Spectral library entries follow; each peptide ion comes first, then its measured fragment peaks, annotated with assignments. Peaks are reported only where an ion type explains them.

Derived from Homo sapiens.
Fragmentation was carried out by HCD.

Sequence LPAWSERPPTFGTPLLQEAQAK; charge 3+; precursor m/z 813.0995
120.081 11 F immonium
129.102 14 y1-18
130.086 5 y1-17
141.102 21 int PA-28
147.112 16 y1
159.092 22 W immonium
169.097 30 int PA
183.149 55 a2
211.144 55 b2
218.150 16 y2
282.181 29 b3
346.208 12 y3
355.176 20 int PAW
417.244 25 y4
440.267 17 a4
468.257 10 b4
499.288 64 y9^2
546.288 19 y5
657.319 12 y6-17
674.346 30 y6
720.867 16 b13^2
727.347 13 int PAWSER
775.405 46 y21^3
787.430 40 y7
799.435 20 y15^2
825.931 6 b15^2
840.436 12 b7
877.476 13 y16^2
882.473 5 b16^2
900.522 23 y8
942.010 23 y17^2
985.524 81 y18^2
997.567 100 y9
1070.052 5 y19-17^2
1078.561 83 y19^2
1105.073 6 y20-18^2
1105.568 17 y20-17^2
1114.079 95 y20^2
1155.625 15 y11
1162.611 21 y21^2
1440.727 13 b13
Confidence: 0.99

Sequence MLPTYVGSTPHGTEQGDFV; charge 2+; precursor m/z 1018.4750
120.081 26 F immonium
136.076 28 Y immonium
171.113 56 int PT-28
181.097 49 int PT-18
199.108 62 int PT
207.125 8 int PH-28
217.137 100 a2
235.119 8 int PH
235.144 14 int YV-28
237.123 10 int TY-28
245.132 24 b2
263.139 10 int YV
265.119 11 int TY
265.154 19 y2
362.171 71 y3-18
425.223 9 b4-18
461.240 28 int PTYV
522.233 10 int PHGTE
650.292 16 int PHGTEQ
852.382 10 y8
989.438 27 y9
1068.462 23 y10-18
1086.482 76 y10
1187.546 12 y11
1274.584 9 y12
1313.578 18 y13-18
1331.585 82 y13
1412.654 16 y14-18
1430.651 46 y14
1593.728 22 y15
1791.823 21 y17
Confidence: 0.99